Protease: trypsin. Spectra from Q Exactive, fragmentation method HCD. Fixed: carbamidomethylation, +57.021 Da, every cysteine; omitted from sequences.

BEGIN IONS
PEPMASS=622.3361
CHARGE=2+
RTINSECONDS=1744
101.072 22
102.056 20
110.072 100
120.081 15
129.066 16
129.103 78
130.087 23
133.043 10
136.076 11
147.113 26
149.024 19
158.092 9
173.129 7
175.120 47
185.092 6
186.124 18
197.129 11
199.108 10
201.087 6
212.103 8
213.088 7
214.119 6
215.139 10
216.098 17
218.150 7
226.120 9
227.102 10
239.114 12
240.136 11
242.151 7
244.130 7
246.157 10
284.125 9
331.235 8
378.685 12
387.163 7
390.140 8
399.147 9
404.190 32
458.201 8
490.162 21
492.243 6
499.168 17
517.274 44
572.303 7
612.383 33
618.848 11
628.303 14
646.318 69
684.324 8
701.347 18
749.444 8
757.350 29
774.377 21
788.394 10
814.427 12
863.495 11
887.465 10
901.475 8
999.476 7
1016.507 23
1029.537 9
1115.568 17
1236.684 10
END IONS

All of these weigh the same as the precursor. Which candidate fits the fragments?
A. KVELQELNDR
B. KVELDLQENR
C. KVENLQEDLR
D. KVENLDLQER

KVELQELNDR, option A.

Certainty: 99%
Peak labels: 646.318 -> y5; 175.120 -> y1; 517.274 -> y4; 404.190 -> y3; 757.350 -> y6-NH3; 1016.507 -> y8; 101.072 -> Imm-Q; 774.377 -> y6; 102.056 -> Imm-E; 1115.568 -> y9; 628.303 -> y5-H2O; 378.685 -> y6-H2O++; 887.465 -> y7; 158.092 -> y1-NH3; 387.163 -> y3-NH3; 999.476 -> y8-NH3